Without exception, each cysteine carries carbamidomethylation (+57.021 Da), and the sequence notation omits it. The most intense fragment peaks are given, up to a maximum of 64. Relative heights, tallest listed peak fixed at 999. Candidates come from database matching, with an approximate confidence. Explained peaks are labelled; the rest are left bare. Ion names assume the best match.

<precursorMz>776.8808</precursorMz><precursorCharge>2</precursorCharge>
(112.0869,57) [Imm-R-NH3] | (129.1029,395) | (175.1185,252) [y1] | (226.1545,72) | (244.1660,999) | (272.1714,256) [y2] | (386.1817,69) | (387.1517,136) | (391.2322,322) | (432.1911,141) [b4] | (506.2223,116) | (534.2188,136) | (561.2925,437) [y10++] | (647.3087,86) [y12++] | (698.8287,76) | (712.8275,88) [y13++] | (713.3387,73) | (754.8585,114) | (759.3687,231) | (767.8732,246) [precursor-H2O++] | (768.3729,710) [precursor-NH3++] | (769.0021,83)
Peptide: KMGDEFGTTTGRPR [very likely]
Formula: C64H105N21O22S
Theoretical neutral mass: 1551.7464 Da
Share of listed intensity explained: 45%
Bonds covered: 5 of 13
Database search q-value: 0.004
Protein match: Adenylosuccinate synthetase (purA, Q1D936)
Location: 298-311
Precursor neutral mass: 1551.747 Da

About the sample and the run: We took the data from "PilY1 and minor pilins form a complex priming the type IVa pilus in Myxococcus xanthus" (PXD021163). Derived from Myxococcus xanthus DK 1622. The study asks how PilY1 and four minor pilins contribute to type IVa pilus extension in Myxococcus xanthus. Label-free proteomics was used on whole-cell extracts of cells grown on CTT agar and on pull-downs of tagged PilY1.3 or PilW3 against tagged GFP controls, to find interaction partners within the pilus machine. Experimental condition: strain: DK1622 derivative. The proteins underwent trypsin digestion. MS instrument: Q Exactive.